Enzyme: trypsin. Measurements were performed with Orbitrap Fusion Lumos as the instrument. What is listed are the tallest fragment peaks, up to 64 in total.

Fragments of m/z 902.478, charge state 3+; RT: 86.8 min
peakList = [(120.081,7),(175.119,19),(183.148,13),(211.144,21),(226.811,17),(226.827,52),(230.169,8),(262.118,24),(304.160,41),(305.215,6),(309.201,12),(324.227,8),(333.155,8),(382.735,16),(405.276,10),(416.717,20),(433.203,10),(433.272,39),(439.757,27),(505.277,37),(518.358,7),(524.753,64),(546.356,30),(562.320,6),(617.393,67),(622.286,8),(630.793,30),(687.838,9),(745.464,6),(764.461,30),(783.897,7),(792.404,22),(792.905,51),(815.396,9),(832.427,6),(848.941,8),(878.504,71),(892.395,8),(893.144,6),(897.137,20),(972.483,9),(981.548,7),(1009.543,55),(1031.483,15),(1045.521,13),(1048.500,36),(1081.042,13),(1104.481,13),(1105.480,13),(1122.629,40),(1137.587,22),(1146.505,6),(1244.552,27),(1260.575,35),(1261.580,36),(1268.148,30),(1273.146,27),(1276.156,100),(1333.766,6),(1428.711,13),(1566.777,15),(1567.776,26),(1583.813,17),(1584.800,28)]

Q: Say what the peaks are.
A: 175.119 = y1 | 304.160 = y2 | 433.203 = y3 | 832.427 = y7 | 416.717 = y7 2+ | 1048.500 = y9 | 524.753 = y9 2+ | 1260.575 = y11 | 630.793 = y11 2+ | 1583.813 = y14 | 792.404 = y14 2+ | 848.941 = y15 2+ | 433.272 = b1 | 546.356 = b2 | 617.393 = b3 | 764.461 = b4 | 878.504 = b5 | 1009.543 = b6 | 1122.629 = b7 | 815.396 = y7-NH3 | 1031.483 = y9-NH3 | 1146.505 = y10-NH3 | 622.286 = y11-NH3 2+ | 1566.777 = y14-NH3 | 783.897 = y14-NH3 2+ | 405.276 = a1 | 518.358 = a2 | 981.548 = a6 | 183.148 = internal-LP-CO | 211.144 = internal-LP | 262.118 = internal-FN | 324.227 = internal-LPL | 333.155 = internal-AFN | 120.081 = Imm-F | 305.215 = tag ion | 1261.580 = y11 isotope | 1567.776 = y14-NH3 isotope

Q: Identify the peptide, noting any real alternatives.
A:
- (+304.21)-QLAFNMLPLLPDSEGSVREER [secure, 99%]

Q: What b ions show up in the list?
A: b1, b2, b3, b4, b5, b6 and b7.

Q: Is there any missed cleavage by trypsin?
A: 1: after R18.

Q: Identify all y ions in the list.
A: y1, y2, y3, y7, y9, y11, y14 and y15.